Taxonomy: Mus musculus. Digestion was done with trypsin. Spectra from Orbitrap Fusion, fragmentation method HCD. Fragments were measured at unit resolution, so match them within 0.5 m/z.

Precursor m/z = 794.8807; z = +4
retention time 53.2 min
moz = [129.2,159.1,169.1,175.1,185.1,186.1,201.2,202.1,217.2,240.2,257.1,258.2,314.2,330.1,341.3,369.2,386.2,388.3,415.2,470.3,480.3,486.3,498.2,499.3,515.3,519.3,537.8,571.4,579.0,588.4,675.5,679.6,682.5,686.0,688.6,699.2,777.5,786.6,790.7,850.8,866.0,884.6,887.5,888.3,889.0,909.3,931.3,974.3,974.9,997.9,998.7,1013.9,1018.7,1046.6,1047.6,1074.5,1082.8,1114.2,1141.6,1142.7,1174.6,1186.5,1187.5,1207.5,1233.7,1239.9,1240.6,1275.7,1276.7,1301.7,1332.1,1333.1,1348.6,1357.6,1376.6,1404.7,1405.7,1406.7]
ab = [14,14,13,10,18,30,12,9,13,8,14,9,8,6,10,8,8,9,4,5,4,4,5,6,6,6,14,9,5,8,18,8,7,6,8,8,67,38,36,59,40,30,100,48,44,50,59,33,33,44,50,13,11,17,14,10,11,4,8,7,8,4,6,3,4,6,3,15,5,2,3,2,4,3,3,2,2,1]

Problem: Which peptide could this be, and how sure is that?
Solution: ANAEELASNLKQEGHNLGLLHGDMDQSER
Certainty: near certain, 99%

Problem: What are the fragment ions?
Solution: 931.3: y25 3+, 850.8: y23 3+, 997.9: y27 3+, 790.7: precursor-H2O 4+, 974.3: y26 3+, 186.1: b2, 537.8: y9 2+, 129.2: b3 2+, 257.1: b3, 169.1: b2-NH3, 1082.8: y19 2+, 1018.7: y18 2+, 175.1: y1, 1074.5: y9, 571.4: b11 2+, 1141.6: b11, 386.2: b4, 699.2: b7, 240.2: b3-NH3, 369.2: b4-NH3, 1142.7: b11 iso1, 1187.5: y10, 519.3: y4, 515.3: b5, 1239.9: y22 2+, 498.2: b5-NH3, 1357.6: y12

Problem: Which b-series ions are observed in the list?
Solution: b2, b3, b4, b5, b7 and b11.

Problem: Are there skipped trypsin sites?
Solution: Missed cleavages: 1; C-terminal to K11.